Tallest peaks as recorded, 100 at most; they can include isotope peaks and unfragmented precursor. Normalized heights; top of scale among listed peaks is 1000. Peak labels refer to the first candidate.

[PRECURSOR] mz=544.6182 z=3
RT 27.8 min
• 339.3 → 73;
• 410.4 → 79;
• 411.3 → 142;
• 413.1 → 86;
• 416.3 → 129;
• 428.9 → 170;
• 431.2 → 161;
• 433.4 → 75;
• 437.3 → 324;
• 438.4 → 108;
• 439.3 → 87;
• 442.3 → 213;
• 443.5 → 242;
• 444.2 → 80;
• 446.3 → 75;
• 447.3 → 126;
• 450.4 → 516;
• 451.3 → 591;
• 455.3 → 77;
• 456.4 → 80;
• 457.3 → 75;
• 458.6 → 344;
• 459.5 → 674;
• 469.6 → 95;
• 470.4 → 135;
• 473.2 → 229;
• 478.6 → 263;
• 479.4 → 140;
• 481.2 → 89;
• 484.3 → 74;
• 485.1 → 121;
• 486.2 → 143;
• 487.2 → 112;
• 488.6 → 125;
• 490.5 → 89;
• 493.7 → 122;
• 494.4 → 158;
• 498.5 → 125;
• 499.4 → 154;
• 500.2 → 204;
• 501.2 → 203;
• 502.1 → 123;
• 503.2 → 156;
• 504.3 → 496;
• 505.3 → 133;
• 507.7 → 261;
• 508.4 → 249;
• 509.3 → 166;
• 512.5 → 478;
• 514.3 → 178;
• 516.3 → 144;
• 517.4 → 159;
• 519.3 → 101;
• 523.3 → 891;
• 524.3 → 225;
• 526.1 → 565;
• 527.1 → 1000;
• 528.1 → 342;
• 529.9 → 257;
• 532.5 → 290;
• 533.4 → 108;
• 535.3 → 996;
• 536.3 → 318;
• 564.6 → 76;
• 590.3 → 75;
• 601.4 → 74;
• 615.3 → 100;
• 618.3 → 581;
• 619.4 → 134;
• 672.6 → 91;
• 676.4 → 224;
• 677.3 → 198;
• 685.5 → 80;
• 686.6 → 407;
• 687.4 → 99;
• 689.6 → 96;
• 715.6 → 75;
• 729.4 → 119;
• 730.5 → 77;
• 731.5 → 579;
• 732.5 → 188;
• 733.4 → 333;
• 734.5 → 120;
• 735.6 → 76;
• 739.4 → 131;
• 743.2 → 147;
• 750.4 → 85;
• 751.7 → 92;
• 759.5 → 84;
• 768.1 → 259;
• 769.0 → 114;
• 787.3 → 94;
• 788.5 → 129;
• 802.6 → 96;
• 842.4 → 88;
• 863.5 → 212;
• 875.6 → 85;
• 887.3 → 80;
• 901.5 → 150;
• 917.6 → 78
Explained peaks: 450.4 y8++, 451.3 b9++, 504.3 y4 or b4, 512.5 y14+++, 514.3 y10++, 618.3 y5, 619.4 y5 M+1, 676.4 b6, 686.6 y13++, 731.5 y6, 732.5 y6 M+1, 733.4 b7, 734.5 b7 M+1, 768.1 y14++, 802.6 y7, 901.5 b9
Best hit: PYKDTAGPAINPM[+15.9949]IK
P(correct): 0.98
PTMs: oxidation on M13; Precursor mass error: -3.7 ppm; Neutral mass: 1630.833 Da; Termini: one end was not made by the enzyme; Residues the ladder does not order: K3-T5, N11-K15

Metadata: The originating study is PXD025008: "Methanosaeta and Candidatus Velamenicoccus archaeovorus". Experimental condition: run type: fraction series; organism: Methanosaeta and Candidatus Velamenicoccus archaeovorus (enrichment culture); material: cells; medium: methanogenic medium with limonene as carbon source; fraction: gel slice 01. The proteins were cleaved with trypsin. Acquisition details: instrument LTQ Orbitrap Velos, fragmentation CID. Fragments were measured at unit resolution, so match them within 0.5 m/z.